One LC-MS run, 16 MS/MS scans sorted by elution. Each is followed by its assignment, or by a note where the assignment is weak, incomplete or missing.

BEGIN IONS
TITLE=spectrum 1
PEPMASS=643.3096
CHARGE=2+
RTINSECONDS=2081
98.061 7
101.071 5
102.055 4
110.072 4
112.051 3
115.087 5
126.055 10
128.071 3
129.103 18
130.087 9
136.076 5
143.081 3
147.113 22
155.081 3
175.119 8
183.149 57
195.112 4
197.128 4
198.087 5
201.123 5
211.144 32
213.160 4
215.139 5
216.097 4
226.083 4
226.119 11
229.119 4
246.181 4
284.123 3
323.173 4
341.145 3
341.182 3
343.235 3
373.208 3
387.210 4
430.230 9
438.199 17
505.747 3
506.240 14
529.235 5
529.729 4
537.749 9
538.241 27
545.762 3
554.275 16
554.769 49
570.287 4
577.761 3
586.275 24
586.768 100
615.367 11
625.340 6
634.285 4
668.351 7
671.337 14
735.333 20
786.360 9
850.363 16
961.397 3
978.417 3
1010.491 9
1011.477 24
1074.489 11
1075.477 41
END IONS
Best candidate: LPPQN[+0.9840]TGM[+15.9949]GPEK
Estimated probability: 0.99
Other contenders: n/a
Bonds covered: 9 of 11; Measured neutral mass: 1284.605 Da
Fragment assignments: Imm-Q at 101.071, Imm-E at 102.055, y1-18 at 129.103, y1-17 at 130.087, y1 at 147.113, int(GP) at 155.081, a2 at 183.149, int(PP) at 195.112, b2 at 211.144, int(PQ) at 226.119, int(GPE) at 284.123, int(PPQ) at 323.173, int(PQN[+0.9840]) at 341.145, y3 at 373.208, y4 at 430.230, int(PPQN[+0.9840]) at 438.199, y10-64^2+ at 506.240, y10-18^2+ at 529.235, y10-17^2+ at 529.729, y10^2+ at 538.241, y11-64^2+ at 554.769, y6-64 at 570.287, y11-18^2+ at 577.761, y11^2+ at 586.768, y6 at 634.285, y7-64 at 671.337, y7 at 735.333, y8-64 at 786.360, y8 at 850.363, y9-17 at 961.397, y9 at 978.417, y10-64 at 1011.477, y10 at 1075.477

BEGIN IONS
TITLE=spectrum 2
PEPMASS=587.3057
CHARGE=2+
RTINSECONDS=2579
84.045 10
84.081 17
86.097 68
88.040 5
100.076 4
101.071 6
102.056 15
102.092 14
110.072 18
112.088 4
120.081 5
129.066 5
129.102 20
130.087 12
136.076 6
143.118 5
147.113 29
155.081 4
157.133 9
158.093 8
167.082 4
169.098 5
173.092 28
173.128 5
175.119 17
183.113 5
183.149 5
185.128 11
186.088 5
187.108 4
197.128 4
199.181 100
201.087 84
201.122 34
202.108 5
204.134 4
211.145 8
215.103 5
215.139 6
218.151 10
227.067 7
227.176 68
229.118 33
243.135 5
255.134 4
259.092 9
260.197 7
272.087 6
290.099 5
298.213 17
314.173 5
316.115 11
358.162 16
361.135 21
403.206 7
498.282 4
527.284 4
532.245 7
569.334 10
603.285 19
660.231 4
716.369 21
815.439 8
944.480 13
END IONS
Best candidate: VEEVLAENNR picked at isotope +1
Estimated probability: 0.90
Other contenders: n/a
Bonds covered: 7 of 9; Measured neutral mass: 1172.597 Da (M+1 peak)
Fragment assignments: Imm-E-18 at 84.045, Imm-L/I at 86.097, Imm-E at 102.056, Imm-R-17 at 112.088, y1-17 at 158.093, y1 at 175.119, a2 at 201.122, b2 at 229.118, int(LAE) at 314.173, b3 at 358.162, y3 at 403.206, y4 at 532.245, y5 at 603.285, y6 at 716.369, y7 at 815.439, y8 at 944.480

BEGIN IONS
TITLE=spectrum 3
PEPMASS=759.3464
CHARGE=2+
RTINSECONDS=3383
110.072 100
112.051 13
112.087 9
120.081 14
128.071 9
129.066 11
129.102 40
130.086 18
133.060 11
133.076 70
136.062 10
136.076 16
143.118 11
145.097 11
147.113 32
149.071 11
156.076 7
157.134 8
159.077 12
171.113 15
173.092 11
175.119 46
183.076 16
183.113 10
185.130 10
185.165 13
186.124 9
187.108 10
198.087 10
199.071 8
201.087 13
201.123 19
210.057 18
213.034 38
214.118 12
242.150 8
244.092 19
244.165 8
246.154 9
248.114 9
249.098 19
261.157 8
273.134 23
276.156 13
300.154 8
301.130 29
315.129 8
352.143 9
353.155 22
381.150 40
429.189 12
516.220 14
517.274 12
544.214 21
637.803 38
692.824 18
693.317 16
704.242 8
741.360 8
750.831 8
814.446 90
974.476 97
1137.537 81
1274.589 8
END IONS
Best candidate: N[+0.9840]QHYC[+57.0215]PTVNVER
Estimated probability: 0.75
Other contenders: NQ[+0.9840]HYC[+57.0215]PTVNVER, 0.25
The peaks do not settle the modification site.
Measured neutral mass: 1516.678 Da
Fragment assignments (best match): Imm-H at 110.072, Imm-R-17 at 112.087, Imm-Y at 136.076, y1 at 175.119, int(TV-18) at 183.113, int(VN-28) at 186.124, int(TV) at 201.123, int(VN) at 214.118, b2 at 244.092, int(HY-28) at 273.134, int(HY) at 301.130, a3 at 353.155, b3 at 381.150, int(QHY) at 429.189, a4 at 516.220, y4 at 517.274, b4 at 544.214, y10^2+ at 637.803, y11-18^2+ at 692.824, y11-17^2+ at 693.317, b5 at 704.242, precursor-17^2+ at 750.831, y7 at 814.446, y8 at 974.476, y9 at 1137.537, y10 at 1274.589

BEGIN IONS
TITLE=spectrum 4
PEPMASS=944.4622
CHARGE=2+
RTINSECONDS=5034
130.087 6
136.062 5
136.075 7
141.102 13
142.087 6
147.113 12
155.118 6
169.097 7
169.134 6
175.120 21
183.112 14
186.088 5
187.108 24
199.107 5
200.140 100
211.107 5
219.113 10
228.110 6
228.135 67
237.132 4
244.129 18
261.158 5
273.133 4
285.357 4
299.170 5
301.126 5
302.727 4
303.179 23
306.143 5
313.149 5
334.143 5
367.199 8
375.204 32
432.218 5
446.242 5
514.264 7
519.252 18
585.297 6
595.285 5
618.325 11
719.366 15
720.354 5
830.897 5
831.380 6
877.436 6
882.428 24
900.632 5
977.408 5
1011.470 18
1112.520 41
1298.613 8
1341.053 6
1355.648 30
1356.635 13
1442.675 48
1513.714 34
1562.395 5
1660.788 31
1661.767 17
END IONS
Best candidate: NIFASGK[+58.0055]TEYTVSEQR
Estimated probability: 0.75
Other contenders: other, 0.25
Measured neutral mass: 1886.910 Da
Fragment assignments: Imm-Y at 136.075, int(VS-18) at 169.097, y1 at 175.120, int(VS) at 187.108, a2 at 200.140, b2-17 at 211.107, int(FA) at 219.113, b2 at 228.135, int(GK[+58.0055]) at 244.129, int(IF) at 261.158, y2 at 303.179, int(FAS) at 306.143, b3 at 375.204, y3 at 432.218, b4 at 446.242, y4 at 519.252, y5 at 618.325, y6 at 719.366, y14^2+ at 830.897, b8 at 877.436, y7 at 882.428, y8 at 1011.470, y9 at 1112.520, y10 at 1298.613, y11 at 1355.648, y12 at 1442.675, y13 at 1513.714, y14 at 1660.788

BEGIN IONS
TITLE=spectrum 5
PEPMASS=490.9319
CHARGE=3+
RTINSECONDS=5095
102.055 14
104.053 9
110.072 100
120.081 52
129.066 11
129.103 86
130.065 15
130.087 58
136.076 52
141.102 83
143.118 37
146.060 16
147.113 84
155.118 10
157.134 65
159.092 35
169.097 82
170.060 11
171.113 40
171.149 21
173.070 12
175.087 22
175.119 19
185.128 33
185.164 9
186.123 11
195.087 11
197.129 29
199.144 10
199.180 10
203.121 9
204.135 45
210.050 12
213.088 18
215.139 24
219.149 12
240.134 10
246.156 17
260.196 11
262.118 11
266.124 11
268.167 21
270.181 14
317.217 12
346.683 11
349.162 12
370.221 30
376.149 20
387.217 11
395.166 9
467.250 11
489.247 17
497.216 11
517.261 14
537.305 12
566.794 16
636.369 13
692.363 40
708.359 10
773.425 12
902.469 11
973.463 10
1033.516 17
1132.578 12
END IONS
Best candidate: APAVVMEHVNYIK
Estimated probability: 0.99
Other contenders: n/a
Bonds covered: 11 of 12; Measured neutral mass: 1469.774 Da
Fragment assignments: Imm-E at 102.055, Imm-M at 104.053, Imm-H at 110.072, y1-18 at 129.103, y1-17 at 130.087, Imm-Y at 136.076, a2 at 141.102, y1 at 147.113, b2 at 169.097, b3 at 240.134, y2 at 260.196, int(PAV) at 268.167, int(AVV) at 270.181, y6^2+ at 387.217, y12^3+ at 467.250, int(VMEH) at 497.216, y8^2+ at 517.261, y4 at 537.305, y9^2+ at 566.794, y5 at 636.369, y6 at 773.425, y7 at 902.469, y8 at 1033.516, y9 at 1132.578

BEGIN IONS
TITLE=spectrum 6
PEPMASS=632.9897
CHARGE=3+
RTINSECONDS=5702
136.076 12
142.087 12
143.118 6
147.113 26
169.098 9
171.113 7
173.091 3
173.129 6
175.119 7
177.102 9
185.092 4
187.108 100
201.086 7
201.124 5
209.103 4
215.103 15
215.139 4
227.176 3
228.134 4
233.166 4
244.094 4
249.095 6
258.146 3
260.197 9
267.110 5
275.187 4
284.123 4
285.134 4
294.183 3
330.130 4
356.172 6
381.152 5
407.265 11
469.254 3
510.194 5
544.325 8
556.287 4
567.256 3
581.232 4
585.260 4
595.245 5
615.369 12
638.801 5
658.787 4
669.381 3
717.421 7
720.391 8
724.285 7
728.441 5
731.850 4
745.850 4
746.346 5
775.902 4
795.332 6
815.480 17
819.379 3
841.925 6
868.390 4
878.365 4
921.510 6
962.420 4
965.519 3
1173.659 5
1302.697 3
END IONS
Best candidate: DVDQHEATK[+58.0055]SIAHFLK
Estimated probability: 0.75
Other contenders: other, 0.25
Measured neutral mass: 1895.947 Da
Fragment assignments: y1 at 147.113, int(AT) at 173.091, int(SI-28) at 173.129, a2 at 187.108, int(EA) at 201.086, int(SI) at 201.124, int(AH) at 209.103, b2 at 215.103, int(DQ) at 244.094, y2 at 260.197, int(HE) at 267.110, int(HF) at 285.134, b3 at 330.130, int(AHF) at 356.172, int(DQH) at 381.152, y3 at 407.265, int(IAHF) at 469.254, int(DQHE) at 510.194, y4 at 544.325, a5 at 567.256, b10^2+ at 585.260, b5 at 595.245, y5 at 615.369, y12^2+ at 720.391, b6 at 724.285, y6 at 728.441, b13^2+ at 745.850, b13^2+ isotope at 746.346, y13-17^2+ at 775.902, b7 at 795.332, y7 at 815.480, b14^2+ at 819.379, y14^2+ at 841.925, b8-18 at 878.365, y10 at 1173.659, y11 at 1302.697

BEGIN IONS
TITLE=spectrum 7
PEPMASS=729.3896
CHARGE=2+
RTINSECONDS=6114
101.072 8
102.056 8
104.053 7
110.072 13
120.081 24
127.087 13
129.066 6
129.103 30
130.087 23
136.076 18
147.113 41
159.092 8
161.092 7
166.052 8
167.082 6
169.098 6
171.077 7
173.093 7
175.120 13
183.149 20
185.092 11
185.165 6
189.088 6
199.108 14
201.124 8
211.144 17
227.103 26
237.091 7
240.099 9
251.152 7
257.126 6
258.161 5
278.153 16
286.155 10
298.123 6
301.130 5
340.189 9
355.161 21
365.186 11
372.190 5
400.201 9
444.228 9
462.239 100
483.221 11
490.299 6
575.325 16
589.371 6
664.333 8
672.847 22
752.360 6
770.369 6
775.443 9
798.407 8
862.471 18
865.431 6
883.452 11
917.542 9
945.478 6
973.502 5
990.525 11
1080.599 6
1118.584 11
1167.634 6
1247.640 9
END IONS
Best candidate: TSTSYTNIVTLTR picked at isotope +1
Estimated probability: 0.90
Other contenders: n/a
Bonds covered: 7 of 12; Measured neutral mass: 1456.765 Da (M+1 peak)
Fragment assignments: Imm-Y at 136.076, a2 at 161.092, b2-18 at 171.077, y1 at 175.120, b2 at 189.088, y2-18 at 258.161, y4 at 490.299, y10-18^2+ at 575.325, y5 at 589.371, y8 at 917.542, y9 at 1080.599, y10 at 1167.634

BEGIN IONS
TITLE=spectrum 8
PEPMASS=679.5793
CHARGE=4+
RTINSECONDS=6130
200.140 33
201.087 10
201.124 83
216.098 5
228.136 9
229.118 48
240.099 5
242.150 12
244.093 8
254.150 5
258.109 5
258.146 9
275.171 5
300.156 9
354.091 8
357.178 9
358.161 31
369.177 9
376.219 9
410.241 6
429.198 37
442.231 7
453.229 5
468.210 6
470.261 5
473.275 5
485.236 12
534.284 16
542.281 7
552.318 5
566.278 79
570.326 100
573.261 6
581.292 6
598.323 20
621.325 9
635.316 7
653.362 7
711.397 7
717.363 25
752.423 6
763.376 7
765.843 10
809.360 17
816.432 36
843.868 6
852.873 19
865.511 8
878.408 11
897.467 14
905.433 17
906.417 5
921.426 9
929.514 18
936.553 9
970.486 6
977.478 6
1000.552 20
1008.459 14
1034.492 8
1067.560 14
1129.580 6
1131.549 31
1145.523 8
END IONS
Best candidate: LQQDIIADISSGAEQHSGQDSGTTQK picked at isotope +1
Estimated probability: 0.99
Other contenders: n/a
Bonds covered: 16 of 25; Measured neutral mass: 2714.288 Da (M+1 peak)
Fragment assignments: int(SGA) at 216.098, int(GAE-18) at 240.099, b2 at 242.150, int(GAE) at 258.109, y2-17 at 258.146, y2 at 275.171, int(IAD) at 300.156, int(QDI) at 357.178, y3 at 376.219, y13^3+ at 468.210, int(QDII) at 470.261, b4 at 485.236, y5 at 534.284, a5 at 570.326, y11^2+ at 573.261, b5-17 at 581.292, b5 at 598.323, y6 at 621.325, b6 at 711.397, y15^2+ at 765.843, y16^2+ at 809.360, y17-18^2+ at 843.868, y17^2+ at 852.873, b8 at 897.467, precursor^3+ at 905.433, y9 at 921.426, y10 at 1008.459, y11 at 1145.523

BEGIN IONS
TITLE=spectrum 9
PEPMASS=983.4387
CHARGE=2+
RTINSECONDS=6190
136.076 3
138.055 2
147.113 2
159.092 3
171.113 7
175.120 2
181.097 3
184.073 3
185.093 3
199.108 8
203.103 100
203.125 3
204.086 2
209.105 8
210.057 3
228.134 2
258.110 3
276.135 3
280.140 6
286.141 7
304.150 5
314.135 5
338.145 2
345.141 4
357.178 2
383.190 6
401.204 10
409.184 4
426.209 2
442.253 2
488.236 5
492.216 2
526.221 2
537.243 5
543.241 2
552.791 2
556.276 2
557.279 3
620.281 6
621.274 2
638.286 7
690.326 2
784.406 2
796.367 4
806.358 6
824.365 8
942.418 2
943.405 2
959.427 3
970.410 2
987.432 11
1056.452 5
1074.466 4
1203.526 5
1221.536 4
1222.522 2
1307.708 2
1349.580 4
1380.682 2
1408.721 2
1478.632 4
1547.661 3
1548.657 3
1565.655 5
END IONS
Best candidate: AHAEQTWYSFQESPTPS
Estimated probability: 0.99
Other contenders: n/a
Bonds covered: 14 of 16; Measured neutral mass: 1964.863 Da; Specificity: one end was not made by the enzyme
Fragment assignments: Imm-Y at 136.076, Imm-W at 159.092, int(PT-28) at 171.113, int(PT-18) at 181.097, y2-18 at 185.093, int(PT) at 199.108, y2 at 203.103, b2 at 209.105, int(EQ) at 258.110, int(FQ) at 276.135, b3 at 280.140, y3-18 at 286.141, y3 at 304.150, int(ESP) at 314.135, int(HAE) at 338.145, int(QES) at 345.141, y4-18 at 383.190, y4 at 401.204, b4 at 409.184, y5 at 488.236, b5 at 537.243, b6-18 at 620.281, b6 at 638.286, b7-18 at 806.358, b7 at 824.365, b8-17 at 970.410, b8 at 987.432, b9-18 at 1056.452, b9 at 1074.466, b10-18 at 1203.526, b10 at 1221.536, b11 at 1349.580, b12 at 1478.632, b13-18 at 1547.661, b13-17 at 1548.657, b13 at 1565.655

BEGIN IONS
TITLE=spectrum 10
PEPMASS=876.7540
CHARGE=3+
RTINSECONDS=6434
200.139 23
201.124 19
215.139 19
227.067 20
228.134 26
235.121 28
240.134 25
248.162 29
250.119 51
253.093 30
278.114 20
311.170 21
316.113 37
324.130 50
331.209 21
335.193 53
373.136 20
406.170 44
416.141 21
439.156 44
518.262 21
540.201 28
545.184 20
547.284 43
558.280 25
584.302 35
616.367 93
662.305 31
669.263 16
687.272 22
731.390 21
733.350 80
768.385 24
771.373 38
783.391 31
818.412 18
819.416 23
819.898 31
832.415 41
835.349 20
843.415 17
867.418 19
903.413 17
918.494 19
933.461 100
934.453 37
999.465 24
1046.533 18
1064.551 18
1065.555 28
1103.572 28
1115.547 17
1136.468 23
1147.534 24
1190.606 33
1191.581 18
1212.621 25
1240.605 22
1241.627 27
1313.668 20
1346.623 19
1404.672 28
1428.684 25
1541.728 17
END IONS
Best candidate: LEQNVTAM[+15.9949]MSSTGASGITVADSEGVR picked at isotope +1
Estimated probability: 0.80
Other contenders: LEQNVTAMM[+15.9949]SSTGASGITVADSEGVR picked at isotope +1, 0.10
The peaks do not settle the modification site.
Measured neutral mass: 2627.240 Da (M+1 peak)
Fragment assignments (best match): a2 at 215.139, y3 at 331.209, y5 at 547.284, b5 at 584.302, y6 at 662.305, y7 at 733.350, y8 at 832.415, b8 at 903.413, y9 at 933.461, y10 at 1046.533, y11 at 1103.572, y12 at 1190.606

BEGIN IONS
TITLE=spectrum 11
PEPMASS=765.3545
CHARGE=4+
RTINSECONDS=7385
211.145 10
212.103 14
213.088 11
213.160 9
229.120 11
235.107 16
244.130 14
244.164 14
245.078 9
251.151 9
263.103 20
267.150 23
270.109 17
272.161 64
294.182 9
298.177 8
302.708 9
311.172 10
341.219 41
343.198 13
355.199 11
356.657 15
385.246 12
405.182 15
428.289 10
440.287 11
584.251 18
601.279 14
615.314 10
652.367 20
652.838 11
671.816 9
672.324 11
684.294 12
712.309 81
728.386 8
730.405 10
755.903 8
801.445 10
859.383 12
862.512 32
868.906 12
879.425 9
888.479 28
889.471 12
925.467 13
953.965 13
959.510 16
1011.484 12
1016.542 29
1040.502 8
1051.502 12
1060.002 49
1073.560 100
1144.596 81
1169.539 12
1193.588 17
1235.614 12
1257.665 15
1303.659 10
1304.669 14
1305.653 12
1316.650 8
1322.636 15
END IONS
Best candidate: LHC[+57.0215]TAQ[+0.9840]PMPDGLADDIEGGTVNARDEFK
Estimated probability: 0.40
Other contenders: other, 0.60
Measured neutral mass: 3057.389 Da
Fragment assignments: b2 at 251.151, int(PDG) at 270.109, y2 at 294.182, b6^2+ at 356.657, b7^2+ at 405.182, b6 at 712.309, y16^2+ at 868.906, y7 at 879.425, y17^2+ at 925.467, y18^2+ at 953.965, y19^2+ at 1011.484, y20-17^2+ at 1051.502, y20^2+ at 1060.002, y11 at 1193.588, y12 at 1322.636

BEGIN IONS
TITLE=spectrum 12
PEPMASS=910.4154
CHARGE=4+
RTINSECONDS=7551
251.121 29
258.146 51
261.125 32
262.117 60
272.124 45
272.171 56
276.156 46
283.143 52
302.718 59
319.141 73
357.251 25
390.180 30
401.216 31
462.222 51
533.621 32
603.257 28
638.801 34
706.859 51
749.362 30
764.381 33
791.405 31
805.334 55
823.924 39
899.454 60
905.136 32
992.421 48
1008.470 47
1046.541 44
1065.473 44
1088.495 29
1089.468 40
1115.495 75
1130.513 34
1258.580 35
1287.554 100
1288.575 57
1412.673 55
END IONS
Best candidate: NFGAIM[+15.9949]NNNLSTITSSDN[+0.9840]TSIHPHFTPMDADEK picked at isotope +2
Estimated probability: 0.25
Other contenders: NFGAIM[+15.9949]NN[+0.9840]NLSTITSSDNTSIHPHFTPMDADEK picked at isotope +2, 0.20; NFGAIM[+15.9949]N[+0.9840]NNLSTITSSDNTSIHPHFTPMDADEK picked at isotope +2, 0.20; NFGAIM[+15.9949]NNN[+0.9840]LSTITSSDNTSIHPHFTPMDADEK picked at isotope +2, 0.15; other, 0.20
Measured neutral mass: 3637.632 Da (M+2 peak)
Fragment assignments (best match): y2-18 at 258.146, b2 at 262.117, y2 at 276.156, b3 at 319.141, b4 at 390.180, y4 at 462.222, y7 at 805.334, b9 at 992.421, y19^2+ at 1065.473, b10-17 at 1088.495, y11 at 1287.554

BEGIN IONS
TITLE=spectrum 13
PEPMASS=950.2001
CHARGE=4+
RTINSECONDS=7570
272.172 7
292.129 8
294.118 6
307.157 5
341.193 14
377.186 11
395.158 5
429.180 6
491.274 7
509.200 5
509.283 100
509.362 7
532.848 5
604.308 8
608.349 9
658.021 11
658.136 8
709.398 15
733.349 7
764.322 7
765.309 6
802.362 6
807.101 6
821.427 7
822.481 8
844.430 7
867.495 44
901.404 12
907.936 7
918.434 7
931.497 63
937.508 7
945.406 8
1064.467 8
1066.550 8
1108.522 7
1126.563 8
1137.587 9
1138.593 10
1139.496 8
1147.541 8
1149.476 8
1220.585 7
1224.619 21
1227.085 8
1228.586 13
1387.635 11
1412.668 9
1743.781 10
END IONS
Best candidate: FTQLNENAQTPTYGSEEAAGADLYSAEDITVPAHGK picked at isotope +2
Estimated probability: 0.90
Other contenders: n/a
Bonds covered: 14 of 35; Measured neutral mass: 3796.771 Da (M+2 peak)
Fragment assignments: y3 at 341.193, b3 at 377.186, y5 at 509.283, b5 at 604.308, y6 at 608.349, y7 at 709.398, b6 at 733.349, y8 at 822.481, b8-17 at 901.404, b8 at 918.434, y9 at 937.508, y10 at 1066.550, y11 at 1137.587, y11 isotope at 1138.593, b10 at 1147.541, y12 at 1224.619

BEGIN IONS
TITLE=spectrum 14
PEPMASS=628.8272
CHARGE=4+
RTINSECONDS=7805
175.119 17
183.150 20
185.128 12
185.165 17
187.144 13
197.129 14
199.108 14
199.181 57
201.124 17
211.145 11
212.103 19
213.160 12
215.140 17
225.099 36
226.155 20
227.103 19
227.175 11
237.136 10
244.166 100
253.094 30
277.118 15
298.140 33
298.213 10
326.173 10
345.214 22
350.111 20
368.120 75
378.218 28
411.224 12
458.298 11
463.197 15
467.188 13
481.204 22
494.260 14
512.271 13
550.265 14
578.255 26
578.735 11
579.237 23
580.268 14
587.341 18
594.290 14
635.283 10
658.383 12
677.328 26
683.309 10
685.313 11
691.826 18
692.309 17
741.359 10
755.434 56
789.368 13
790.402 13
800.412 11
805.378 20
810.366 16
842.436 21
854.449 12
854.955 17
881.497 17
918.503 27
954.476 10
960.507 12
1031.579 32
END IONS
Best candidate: LLN[+0.9840]HDPNPIDDHVIYPAELTPK
Estimated probability: 0.85
Other contenders: LLNHDPN[+0.9840]PIDDHVIYPAELTPK, 0.10
The peaks do not settle the modification site.
Bonds covered: 13 of 21; Measured neutral mass: 2511.280 Da
Fragment assignments (best match): a2 at 199.181, y2-18 at 226.155, b2 at 227.175, y2 at 244.166, int(PAE) at 298.140, int(PID) at 326.173, y3 at 345.214, int(N[+0.9840]HD) at 368.120, y7^2+ at 378.218, int(PAEL) at 411.224, y4 at 458.298, int(DDHV) at 467.188, int(LN[+0.9840]HD) at 481.204, int(PAELT) at 512.271, int(PIDDH) at 578.255, y5 at 587.341, b5 at 594.290, y6 at 658.383, int(PIDDHV) at 677.328, b12-17^2+ at 683.309, b12^2+ at 691.826, b13^2+ at 741.359, y7 at 755.434, b14-17^2+ at 789.368, y21^3+ at 800.412, b7 at 805.378, y15^2+ at 854.449, y15^2+ isotope at 854.955, y8 at 918.503, b17-18^2+ at 954.476, y9 at 1031.579

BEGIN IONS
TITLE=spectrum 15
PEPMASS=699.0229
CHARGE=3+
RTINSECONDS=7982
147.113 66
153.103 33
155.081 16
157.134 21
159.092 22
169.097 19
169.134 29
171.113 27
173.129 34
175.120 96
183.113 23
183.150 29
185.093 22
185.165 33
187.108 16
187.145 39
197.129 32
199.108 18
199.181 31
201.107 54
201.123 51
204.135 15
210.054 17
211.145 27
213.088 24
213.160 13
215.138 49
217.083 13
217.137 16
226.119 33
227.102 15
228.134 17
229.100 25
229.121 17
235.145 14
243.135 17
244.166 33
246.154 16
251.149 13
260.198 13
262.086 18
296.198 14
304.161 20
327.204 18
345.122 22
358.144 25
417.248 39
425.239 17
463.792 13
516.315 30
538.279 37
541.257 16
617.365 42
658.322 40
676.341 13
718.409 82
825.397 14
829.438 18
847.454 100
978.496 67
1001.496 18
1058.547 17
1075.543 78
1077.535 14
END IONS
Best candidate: LTVNM[+15.9949]TIETPMETTVLER picked at isotope +1
Estimated probability: 0.99
Other contenders: n/a
Bonds covered: 11 of 17; Measured neutral mass: 2094.047 Da (M+1 peak)
Fragment assignments: int(TP-28) at 171.113, int(TV-28) at 173.129, y1 at 175.120, int(TV-18) at 183.113, int(VL-28) at 185.165, a2 at 187.145, b2-18 at 197.129, int(TP) at 199.108, int(PM-28) at 201.107, int(TV) at 201.123, int(VL) at 213.160, b2 at 215.138, int(PM) at 229.100, int(IE) at 243.135, int(NM[+15.9949]) at 262.086, b3-18 at 296.198, y2 at 304.161, int(PME) at 358.144, y3 at 417.248, y4 at 516.315, y9^2+ at 538.279, y5 at 617.365, b6-18 at 658.322, b6 at 676.341, y6 at 718.409, y14-17^2+ at 825.397, y7-18 at 829.438, y7 at 847.454, y8 at 978.496, b9-18 at 1001.496, y9 at 1075.543

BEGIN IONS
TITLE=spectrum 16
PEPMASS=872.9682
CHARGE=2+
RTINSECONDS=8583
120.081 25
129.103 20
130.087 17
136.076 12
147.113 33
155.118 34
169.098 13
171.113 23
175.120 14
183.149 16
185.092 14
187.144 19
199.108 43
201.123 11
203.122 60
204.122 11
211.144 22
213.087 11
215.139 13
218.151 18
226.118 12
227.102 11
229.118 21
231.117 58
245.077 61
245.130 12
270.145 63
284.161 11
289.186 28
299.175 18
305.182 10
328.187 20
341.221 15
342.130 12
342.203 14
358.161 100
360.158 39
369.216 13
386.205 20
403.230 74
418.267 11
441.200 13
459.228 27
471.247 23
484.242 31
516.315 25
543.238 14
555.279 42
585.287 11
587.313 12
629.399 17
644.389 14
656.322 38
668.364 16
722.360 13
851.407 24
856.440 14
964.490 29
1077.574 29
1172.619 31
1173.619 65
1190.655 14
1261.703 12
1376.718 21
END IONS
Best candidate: [+26.0157]-TAAVDALLIEQFNTGR
Estimated probability: 0.90
Other contenders: n/a
Bonds covered: 10 of 15; Measured neutral mass: 1743.922 Da
Fragment assignments: Imm-F at 120.081, a2 at 171.113, y1 at 175.120, b2 at 199.108, b3 at 270.145, a4 at 341.221, b4 at 369.216, b5 at 484.242, b6 at 555.279, y10-17^2+ at 587.313, b7 at 668.364, y6 at 722.360, y7 at 851.407, y8 at 964.490, y9 at 1077.574, y10-17 at 1173.619, y10 at 1190.655, y11 at 1261.703, y12 at 1376.718

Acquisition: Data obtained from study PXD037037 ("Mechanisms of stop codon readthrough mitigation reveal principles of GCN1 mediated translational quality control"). Species in the dataset: Caenorhabditis elegans and Homo sapiens. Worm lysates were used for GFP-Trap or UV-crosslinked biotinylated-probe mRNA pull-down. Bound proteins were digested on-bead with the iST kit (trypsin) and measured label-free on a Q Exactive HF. Peptides were generated by digestion with trypsin. Spectra from Q Exactive HF, fragmentation method HCD.